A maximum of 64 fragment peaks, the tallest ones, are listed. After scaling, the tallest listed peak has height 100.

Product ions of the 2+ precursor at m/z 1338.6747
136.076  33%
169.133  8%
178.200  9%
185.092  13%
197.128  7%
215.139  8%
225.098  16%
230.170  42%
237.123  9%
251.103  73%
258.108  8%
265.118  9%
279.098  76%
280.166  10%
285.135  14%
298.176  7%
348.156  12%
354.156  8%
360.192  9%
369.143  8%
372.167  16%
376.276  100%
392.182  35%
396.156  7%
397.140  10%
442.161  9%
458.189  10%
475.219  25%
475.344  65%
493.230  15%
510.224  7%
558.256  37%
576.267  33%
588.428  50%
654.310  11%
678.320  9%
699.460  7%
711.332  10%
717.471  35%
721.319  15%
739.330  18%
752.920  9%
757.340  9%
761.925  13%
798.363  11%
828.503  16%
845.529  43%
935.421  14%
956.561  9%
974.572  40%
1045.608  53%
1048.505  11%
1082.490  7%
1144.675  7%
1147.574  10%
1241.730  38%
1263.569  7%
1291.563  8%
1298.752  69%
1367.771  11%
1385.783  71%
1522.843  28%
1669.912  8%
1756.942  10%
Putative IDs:
* DYLTTYYSFHSGPVAEQEIVK(+229.16) | 0.99
Calculated monoisotopic mass: 2675.3322 Da | Precursor error: +1.0 ppm | Intensity explained: 84% | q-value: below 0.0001 | From protein: Indolethylamine N-methyltransferase (Inmt, P40936) | Location: 20-40 | Protein's organism: Mus musculus | Measured neutral mass: 2675.335 Da | Residues the ladder does not order: D1-Y2, T5-Y6
Peak annotations: y1 +K(+229.16) (376.276); y2 +V (475.344); y3 +I (588.428); y4 +E (717.471); y5 +Q (845.529); y6 +E (974.572); y7 +A (1045.608); y8 +V (1144.675); y9 +P (1241.730); y10 +G (1298.752); y11 +S (1385.783); y12 +H (1522.843); y12^2 (761.925); y13 +F (1669.912); y14 +S (1756.942); b2 +DY (279.098); b3 +L (392.182); b4 +T (493.230); b6 +TY (757.340); b10 (1291.563); y4-H2O (699.460); y5-NH3 (828.503); y6-H2O (956.561); y11-H2O (1367.771); y12-H2O^2 (752.920); b4-H2O (475.219); b5-H2O (576.267); b6-H2O (739.330); a2 (251.103); a10 (1263.569); int(PV-CO) (169.133); int(PV) (197.128); int(LT) (215.139); int(HS) (225.098); int(TY-CO) (237.123); int(EQ) (258.108); int(TY) (265.118); int(FH) (285.135); int(SFH-H2O) (354.156); int(SFH) (372.167); int(AEQE) (458.189); int(PVAEQE) (654.310); imm(Y) (136.076); whole tag (230.170)

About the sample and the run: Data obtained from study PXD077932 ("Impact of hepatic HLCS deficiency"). This one is from Mus musculus. The protein sample was treated with trypsin for digestion. Instrument: Orbitrap Fusion Lumos (fragmentation by HCD).